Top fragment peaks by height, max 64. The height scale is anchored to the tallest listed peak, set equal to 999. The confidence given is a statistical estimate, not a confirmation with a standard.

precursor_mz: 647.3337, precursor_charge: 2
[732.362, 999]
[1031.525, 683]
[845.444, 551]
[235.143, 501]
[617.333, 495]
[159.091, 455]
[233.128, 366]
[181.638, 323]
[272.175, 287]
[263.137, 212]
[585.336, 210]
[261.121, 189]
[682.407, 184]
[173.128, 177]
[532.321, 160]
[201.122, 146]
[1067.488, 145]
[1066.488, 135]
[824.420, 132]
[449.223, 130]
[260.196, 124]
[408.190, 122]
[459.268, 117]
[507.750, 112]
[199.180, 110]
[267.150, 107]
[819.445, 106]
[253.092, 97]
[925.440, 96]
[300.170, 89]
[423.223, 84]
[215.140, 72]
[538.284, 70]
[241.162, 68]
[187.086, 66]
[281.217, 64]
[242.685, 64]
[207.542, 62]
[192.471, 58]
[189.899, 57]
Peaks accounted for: y4 at 459.27, y6 +GT at 617.33, y7 +D at 732.36, y8 +I at 845.44, y8(2+) at 423.22, y9 +W at 1031.53, b2 +YV at 263.14, b3 +W at 449.22, y6-H2O(2+) at 300.17, y9-NH3(2+) at 507.75, a2 at 235.14, imm(W) at 159.09
Best candidate: YVWIDGTGNLR - secure, 98%
Modifications: none
Elemental formula: C59H88N16O17
Calculated mass: 1292.6513 Da
Precursor mass error: +1.2 ppm
Explained intensity: 54%
From protein: Glutamine synthetase (GLN1, P32288)
Residues: 28-38
Neutral mass: 1292.653 Da
Specificity: one end was not made by the enzyme
Residues the ladder does not order: Y1-V2, G6-T7, G8-R11

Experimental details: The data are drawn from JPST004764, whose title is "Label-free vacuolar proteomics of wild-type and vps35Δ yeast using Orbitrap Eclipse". In terms of species, the sample is from Saccharomyces cerevisiae. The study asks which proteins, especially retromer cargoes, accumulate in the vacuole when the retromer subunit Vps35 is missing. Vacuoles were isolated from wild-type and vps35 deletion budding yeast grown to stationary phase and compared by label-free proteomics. Sample conditions: strain: BY4741; material: isolated vacuoles; genotype: wild type; time: stationary phase. The digest was prepared with trypsin. Mass spectrometer Orbitrap Eclipse, fragmentation HCD.